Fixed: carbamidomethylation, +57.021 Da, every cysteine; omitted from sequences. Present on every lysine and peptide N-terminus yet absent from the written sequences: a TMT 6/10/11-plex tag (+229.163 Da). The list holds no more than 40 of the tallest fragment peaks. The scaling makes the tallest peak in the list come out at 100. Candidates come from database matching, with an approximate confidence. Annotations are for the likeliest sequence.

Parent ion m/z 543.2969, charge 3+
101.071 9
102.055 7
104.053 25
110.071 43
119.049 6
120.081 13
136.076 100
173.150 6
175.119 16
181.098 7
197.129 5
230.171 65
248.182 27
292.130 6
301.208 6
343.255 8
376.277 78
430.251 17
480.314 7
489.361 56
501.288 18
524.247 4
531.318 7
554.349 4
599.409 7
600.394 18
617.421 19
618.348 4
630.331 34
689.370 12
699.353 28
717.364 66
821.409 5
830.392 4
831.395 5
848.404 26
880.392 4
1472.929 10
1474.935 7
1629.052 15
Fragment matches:
376.277 y1 +K
489.361 y2 +I
617.421 y3 +Q
301.208 b1 +A
430.251 b2 +E
501.288 b3 +A
630.331 b4 +E
717.364 b5 +S
848.404 b6 +M
599.409 y3-H2O
600.394 y3-NH3
699.353 b5-H2O
830.392 b6-H2O
689.370 a5
292.130 internal-YQ
101.071 Q immonium
102.055 E immonium
104.053 M immonium
136.076 Y immonium
230.171 tag ion
First choice: AEAESMYQIK
ID confidence: secure, 99%
Also possible: -
Chemical formula: C66[13C]8H120N14[15N]2O22S
Explained intensity: 75%
Measured neutral mass: 1626.869 Da
Order not shown by the fragments: none

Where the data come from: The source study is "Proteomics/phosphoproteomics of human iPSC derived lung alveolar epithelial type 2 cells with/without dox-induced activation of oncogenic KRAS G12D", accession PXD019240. The sample was prepared from Homo sapiens. Sample details: strain: iPSC line with NKX2-1 GFP and SFTPC tdTomato reporters; material: iPSC-derived alveolar epithelial type 2 cells; genotype: doxycycline-inducible KRAS G12D in AAVS1; extract: whole proteome; tmt mix: doxycycline vs vehicle. Proteins were proteolysed with trypsin. Instrument | Q Exactive HF-X. Where isotope peaks gave a fragment's charge, it was converted to its singly charged m/z.